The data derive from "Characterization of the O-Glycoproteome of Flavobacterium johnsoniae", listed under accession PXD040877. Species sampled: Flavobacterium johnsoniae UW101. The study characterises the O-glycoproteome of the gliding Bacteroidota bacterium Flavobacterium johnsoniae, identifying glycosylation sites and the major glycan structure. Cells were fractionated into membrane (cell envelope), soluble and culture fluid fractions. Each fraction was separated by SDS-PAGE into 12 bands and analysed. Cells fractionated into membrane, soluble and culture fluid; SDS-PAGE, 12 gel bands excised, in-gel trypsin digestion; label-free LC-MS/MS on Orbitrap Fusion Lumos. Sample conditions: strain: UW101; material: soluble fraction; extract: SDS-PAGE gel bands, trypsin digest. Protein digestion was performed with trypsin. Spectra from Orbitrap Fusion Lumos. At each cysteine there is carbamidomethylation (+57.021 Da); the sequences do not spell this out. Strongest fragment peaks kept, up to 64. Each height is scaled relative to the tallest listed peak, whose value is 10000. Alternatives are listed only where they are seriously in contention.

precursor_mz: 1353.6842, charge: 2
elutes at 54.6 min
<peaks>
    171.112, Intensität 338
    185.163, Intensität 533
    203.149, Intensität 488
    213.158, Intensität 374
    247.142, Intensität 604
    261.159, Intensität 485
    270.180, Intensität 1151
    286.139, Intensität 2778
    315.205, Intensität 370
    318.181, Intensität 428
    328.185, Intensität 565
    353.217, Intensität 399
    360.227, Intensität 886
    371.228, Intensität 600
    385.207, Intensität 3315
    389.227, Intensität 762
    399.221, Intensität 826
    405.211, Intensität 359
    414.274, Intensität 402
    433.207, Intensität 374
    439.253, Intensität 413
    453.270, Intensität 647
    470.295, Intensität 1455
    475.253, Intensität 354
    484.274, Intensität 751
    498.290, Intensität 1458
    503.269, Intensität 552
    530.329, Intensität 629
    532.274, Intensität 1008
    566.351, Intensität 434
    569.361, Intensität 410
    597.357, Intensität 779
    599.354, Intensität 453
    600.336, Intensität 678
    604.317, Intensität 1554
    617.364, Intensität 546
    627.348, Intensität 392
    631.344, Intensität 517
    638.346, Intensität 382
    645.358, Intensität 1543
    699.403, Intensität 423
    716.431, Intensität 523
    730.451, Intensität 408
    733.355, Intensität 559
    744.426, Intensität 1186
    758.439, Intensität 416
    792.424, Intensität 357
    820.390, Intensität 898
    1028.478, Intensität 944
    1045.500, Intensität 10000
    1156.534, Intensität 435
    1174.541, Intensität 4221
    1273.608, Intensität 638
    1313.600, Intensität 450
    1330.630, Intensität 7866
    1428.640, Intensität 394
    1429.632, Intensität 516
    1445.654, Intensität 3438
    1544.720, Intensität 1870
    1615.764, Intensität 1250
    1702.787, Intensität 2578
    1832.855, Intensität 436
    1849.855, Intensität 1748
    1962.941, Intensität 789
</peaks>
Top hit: VLDGLVFLFSAVDGVEPQSETNWR(me2) [fairly confident]
Modified residues: dimethylation on R24
Theoretical neutral mass: 2705.3701 Da
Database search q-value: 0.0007
Source protein: Elongation factor G (fusA, A5FMY3)
Observed mass: 2705.354 Da
Fragment assignments: 1045.500 (y8) | 1330.630 (y11) | 1174.541 (y9) | 1445.654 (y12) | 385.207 (b4) | 286.139 (int LDG) | 1702.787 (y15) | 1544.720 (y13) | 1849.855 (y16) | 604.317 (y4) | 498.290 (b5) | 470.295 (a5) | 1615.764 (y14) | 744.426 (b7) | 270.180 (int GLV) | 1028.478 (y8-NH3) | 820.390 (y6) | 360.227 (int LVF) | 399.221 (int LDGL) | 1962.941 (y17) | 597.357 (b6) | 389.227 (y2) | 1273.608 (y10) | 247.142 (int VF) | 328.185 (b3) | 733.355 (y5) | 503.269 (y3) | 185.163 (a2) | 716.431 (a7) | 1429.632 (y12-NH3 M+1) | 203.149 (y1) | 261.159 (int FL) | 1313.600 (y11-NH3) | 1156.534 (y9-H2O) | 569.361 (a6) | 1428.640 (y12-NH3) | 213.158 (b2) | 405.211 (int FSAV) | 171.112 (int GL)